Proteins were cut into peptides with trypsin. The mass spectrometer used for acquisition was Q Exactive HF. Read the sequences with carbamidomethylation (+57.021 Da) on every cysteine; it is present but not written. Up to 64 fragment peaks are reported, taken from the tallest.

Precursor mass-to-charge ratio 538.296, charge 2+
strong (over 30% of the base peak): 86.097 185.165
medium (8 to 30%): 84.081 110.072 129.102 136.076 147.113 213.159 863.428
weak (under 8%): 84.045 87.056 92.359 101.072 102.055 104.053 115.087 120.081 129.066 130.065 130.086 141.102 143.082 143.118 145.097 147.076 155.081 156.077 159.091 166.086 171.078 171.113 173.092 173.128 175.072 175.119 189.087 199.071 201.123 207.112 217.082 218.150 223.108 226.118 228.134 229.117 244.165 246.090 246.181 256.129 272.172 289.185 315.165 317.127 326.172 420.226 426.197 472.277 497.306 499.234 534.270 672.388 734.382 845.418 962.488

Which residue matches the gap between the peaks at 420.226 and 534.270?
The separation is 114.044, consistent with asparagine (N) at residue mass 114.043.

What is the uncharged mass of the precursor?
Mass (neutral) 1074.577 Da, computed as (m/z − 1.00728) × 2.

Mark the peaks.
imm. L/I: 86.10
a2: 185.17
y1-H2O: 129.10
b2: 213.16
imm. K-NH3: 84.08
y8: 863.43
y1: 147.11
y7: 734.38
y2-NH3: 201.12
y1-NH3: 130.09
y5: 534.27
imm. E-H2O: 84.05
int. VE: 229.12
imm. E: 102.06
y3: 289.19
int. NMA: 317.13
int. IN: 228.13
y4: 420.23
y2: 218.15
y9: 962.49
int. AA: 143.08
imm. N: 87.06
int. NM: 246.09
int. SIN: 315.17
int. AA-CO: 115.09
imm. M: 104.05
int. ES: 217.08
int. ES-H2O: 199.07
y8-H2O: 845.42
int. ES-CO: 189.09

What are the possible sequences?
IVESINMAAK
Assignment confidence: 99%
Also possible: -

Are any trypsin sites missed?
The peptide contains none.

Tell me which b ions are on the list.
b2.

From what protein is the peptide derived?
Band 7 domain-containing protein (LOC100776545, I1JYF7), residues 180 to 189; it is shared, with other genes numbering 2.

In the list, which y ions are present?
y1, y2, y3, y4, y5, y7, y8 and y9.